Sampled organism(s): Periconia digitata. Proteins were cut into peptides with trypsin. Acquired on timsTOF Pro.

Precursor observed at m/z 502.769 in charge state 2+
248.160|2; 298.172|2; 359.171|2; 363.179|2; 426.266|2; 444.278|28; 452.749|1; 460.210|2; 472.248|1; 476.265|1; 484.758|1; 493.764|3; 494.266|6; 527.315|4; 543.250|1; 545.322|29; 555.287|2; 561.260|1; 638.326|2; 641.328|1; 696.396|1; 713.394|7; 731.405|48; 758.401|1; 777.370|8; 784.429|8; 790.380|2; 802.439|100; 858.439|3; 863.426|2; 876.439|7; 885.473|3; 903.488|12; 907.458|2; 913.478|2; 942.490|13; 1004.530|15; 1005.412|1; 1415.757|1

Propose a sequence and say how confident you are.
  TTAWTPVTK: 0.99

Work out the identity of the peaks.
248.160  y2+
444.278  y4+
545.322  y5+
731.405  y6+
802.439  y7+
903.488  y8+
460.210  b4+
561.260  b5+
858.439  b8+
426.266  y4-H2O+
527.315  y5-H2O+
713.394  y6-H2O+
784.429  y7-H2O+
885.473  y8-H2O+
543.250  b5-H2O+
493.764  p-H2O++
494.266  p-NH3++
1004.530  p+
298.172  internal-TPV
359.171  internal-TAW

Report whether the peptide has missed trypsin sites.
Missed cleavages: none.

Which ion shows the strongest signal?
The ion at m/z 802.439 is y7+, corresponding to the last 7 residues (AWTPVTK), charge 1+.